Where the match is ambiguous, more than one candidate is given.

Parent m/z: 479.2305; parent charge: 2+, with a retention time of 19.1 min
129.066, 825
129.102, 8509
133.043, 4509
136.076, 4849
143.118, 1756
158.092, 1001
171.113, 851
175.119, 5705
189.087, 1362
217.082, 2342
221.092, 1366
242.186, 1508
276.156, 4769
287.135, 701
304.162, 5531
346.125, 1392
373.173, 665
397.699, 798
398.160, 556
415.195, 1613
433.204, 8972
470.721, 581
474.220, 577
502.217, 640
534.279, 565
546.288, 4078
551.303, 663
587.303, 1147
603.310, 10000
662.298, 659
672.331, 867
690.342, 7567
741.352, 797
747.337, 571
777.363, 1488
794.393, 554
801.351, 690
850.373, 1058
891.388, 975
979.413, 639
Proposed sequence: YGADYGRR [95%]
Mods: none | Molecular formula: C41H60N14O13 | Mass error: +0.0 ppm | Observed mass: 956.446 Da | Peptide ends: one end was not made by the enzyme
Fragment annotation: 136.076 = Y immonium, 158.092 = y1-NH3, 175.119 = y1, 221.092 = b2, 276.156 = y4²⁺, 397.699 = y7²⁺, 470.721 = p-NH3²⁺, 534.279 = y4-NH3, 551.303 = y4, 777.363 = y7-NH3, 794.393 = y7

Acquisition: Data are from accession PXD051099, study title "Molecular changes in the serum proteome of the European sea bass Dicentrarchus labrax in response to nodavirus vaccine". Sampled organism(s): Dicentrarchus labrax. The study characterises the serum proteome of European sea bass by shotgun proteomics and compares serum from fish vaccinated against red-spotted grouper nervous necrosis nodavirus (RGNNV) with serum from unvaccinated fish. Sample conditions: material: blood serum. Enzyme: trypsin. The spectra were recorded on Orbitrap Exploris 480.